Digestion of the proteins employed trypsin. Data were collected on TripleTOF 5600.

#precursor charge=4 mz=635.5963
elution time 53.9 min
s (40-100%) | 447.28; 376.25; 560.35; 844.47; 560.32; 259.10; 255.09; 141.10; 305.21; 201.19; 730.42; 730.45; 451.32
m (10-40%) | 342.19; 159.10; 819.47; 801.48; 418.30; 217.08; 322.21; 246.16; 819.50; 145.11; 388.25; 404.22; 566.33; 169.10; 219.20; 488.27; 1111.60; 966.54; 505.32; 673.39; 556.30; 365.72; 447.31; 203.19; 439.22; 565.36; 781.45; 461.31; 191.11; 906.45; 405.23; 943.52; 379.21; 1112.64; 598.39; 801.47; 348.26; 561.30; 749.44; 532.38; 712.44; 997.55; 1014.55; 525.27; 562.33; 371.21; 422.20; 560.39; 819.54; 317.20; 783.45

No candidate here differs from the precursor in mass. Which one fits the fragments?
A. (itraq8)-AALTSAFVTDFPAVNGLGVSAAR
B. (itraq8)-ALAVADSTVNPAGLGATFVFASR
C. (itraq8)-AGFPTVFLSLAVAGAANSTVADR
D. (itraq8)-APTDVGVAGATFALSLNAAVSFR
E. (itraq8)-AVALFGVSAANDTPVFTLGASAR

A fits best.

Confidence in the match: 99%
Matched peaks: 159.10 = y3++; 246.16 = y2; 305.21 = cleaved tag; 317.20 = y3; 348.26 = a1; 365.72 = y8++; 376.25 = b1; 404.22 = y4; 532.38 = a3; 560.32 = y6; 673.39 = y7; 730.42 = y8; 730.45 = b5-H2O; 801.48 = b6-H2O; 819.50 = b6; 844.47 = y9; 943.52 = y10; 966.54 = b7; 997.55 = y11-NH3; 1014.55 = y11